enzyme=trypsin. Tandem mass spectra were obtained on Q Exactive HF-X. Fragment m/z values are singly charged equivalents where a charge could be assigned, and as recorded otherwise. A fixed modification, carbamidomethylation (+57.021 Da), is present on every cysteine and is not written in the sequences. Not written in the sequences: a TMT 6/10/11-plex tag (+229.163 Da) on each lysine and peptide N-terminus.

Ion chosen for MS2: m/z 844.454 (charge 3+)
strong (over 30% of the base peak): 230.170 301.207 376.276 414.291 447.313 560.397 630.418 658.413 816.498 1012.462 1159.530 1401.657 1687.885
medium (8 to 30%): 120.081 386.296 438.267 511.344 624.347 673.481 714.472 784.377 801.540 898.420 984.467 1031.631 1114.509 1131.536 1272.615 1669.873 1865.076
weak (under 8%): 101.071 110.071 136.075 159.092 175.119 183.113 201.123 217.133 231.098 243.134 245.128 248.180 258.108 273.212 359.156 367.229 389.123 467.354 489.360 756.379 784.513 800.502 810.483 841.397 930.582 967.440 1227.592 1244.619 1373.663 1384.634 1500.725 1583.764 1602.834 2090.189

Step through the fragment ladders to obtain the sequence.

For the precursor at m/z 844.454 in charge state 3+, the neutral mass is 2530.340 Da.

y fragments, read from the C-terminus, starting with one water and one proton (19.018):
y1 376.276: +357.258 = K(+229.16)
y2 447.313: +71.037 = A
y3 560.397: +113.084 = L/I
y4 673.481: +113.084 = L/I
y5 801.540: +128.059 = Q
y6 930.582: +129.042 = E
y7 1031.631: +101.049 = T
The gap from the last y ion to the whole peptide (MH+) is 1499.72, which corresponds to an unread stretch

b series (read from the N-terminus; start 1.007, a proton):
b1 367.229: +366.222 = H with the terminal +229.16
b2 438.267: +71.038 = A
b3 624.347: +186.080 = W
b4 784.377: +160.030 = C(+57.02)
b5 841.397: +57.020 = G
b6 898.420: +57.023 = G
b7 1012.462: +114.042 = N
b8 1159.530: +147.068 = F
b9 1272.615: +113.085 = L/I
b10 1401.657: +129.042 = E
b11 1500.725: +99.068 = V

Matched peptide: HAWCGGNFLEVTEQILAK. Calculated mass: 2530.341 Da. The ladders do not distinguish L from I.

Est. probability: 99%
Assigned peaks: y1 (376.28), y2 (447.31), y3 (560.40), y4 (673.48), y5 (801.54), y6 (930.58), y7 (1031.63), b1 (367.23), b2 (438.27), b3 (624.35), b4 (784.38), b5 (841.40), b6 (898.42), b7 (1012.46), b8 (1159.53), b9 (1272.62), b10 (1401.66), b11 (1500.73), y5-NH3 (784.51), b10-NH3 (1384.63), b12-H2O (1583.76), a4 (756.38), a7 (984.47), a8 (1131.54), a9 (1244.62), a10 (1373.66), int. VT-H2O (183.11), int. VT (201.12), int. TE (231.10), int. LE (243.13), int. EQ (258.11), int. TEQ (359.16), int. CGGN (389.12), imm(Q) (101.07), imm(H) (110.07), imm(F) (120.08), imm(W) (159.09), cleaved tag (230.17)